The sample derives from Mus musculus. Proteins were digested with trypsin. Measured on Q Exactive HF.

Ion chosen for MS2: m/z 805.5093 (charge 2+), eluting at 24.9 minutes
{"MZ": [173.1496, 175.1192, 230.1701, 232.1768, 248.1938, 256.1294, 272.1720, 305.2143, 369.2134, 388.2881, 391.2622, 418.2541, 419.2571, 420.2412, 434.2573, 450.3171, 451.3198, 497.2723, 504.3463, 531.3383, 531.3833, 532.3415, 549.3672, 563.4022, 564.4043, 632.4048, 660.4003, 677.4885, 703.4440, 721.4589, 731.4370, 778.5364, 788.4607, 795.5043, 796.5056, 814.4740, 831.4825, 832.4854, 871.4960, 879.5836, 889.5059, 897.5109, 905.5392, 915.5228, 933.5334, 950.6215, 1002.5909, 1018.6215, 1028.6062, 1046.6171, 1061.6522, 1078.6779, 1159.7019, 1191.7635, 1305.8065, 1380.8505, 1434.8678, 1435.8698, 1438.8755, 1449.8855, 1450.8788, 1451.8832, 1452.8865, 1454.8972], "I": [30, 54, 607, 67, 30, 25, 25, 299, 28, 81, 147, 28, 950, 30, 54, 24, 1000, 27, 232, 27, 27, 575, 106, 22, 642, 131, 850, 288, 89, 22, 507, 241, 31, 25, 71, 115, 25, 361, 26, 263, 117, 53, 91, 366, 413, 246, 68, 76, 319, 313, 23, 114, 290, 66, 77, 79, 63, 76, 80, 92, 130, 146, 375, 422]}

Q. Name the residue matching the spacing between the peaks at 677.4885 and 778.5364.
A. Gap of 101.0479 observed, consistent with residue mass 101.0477 for threonine (T).

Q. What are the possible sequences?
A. (tmtpro)-NLQATTIIK(tmtpro) (99%)

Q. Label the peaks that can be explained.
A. whole tag at 305.2143, a1 at 391.2622, b1 at 419.2571, y1 at 451.3198, a2 at 504.3463, b2 at 532.3415, y2 at 564.4043, a3 at 632.4048, b3 at 660.4003, y3 at 677.4885, a4 at 703.4440, b4 at 731.4370, y4 at 778.5364, parent-H2O++ at 796.5056, b5-H2O at 814.4740, b5 at 832.4854, y5 at 879.5836, a6 at 905.5392, b6-H2O at 915.5228, b6 at 933.5334, y6 at 950.6215, a7 at 1018.6215, b7-H2O at 1028.6062, b7 at 1046.6171, y7-NH3 at 1061.6522, y7 at 1078.6779, b8 at 1159.7019, y8 at 1191.7635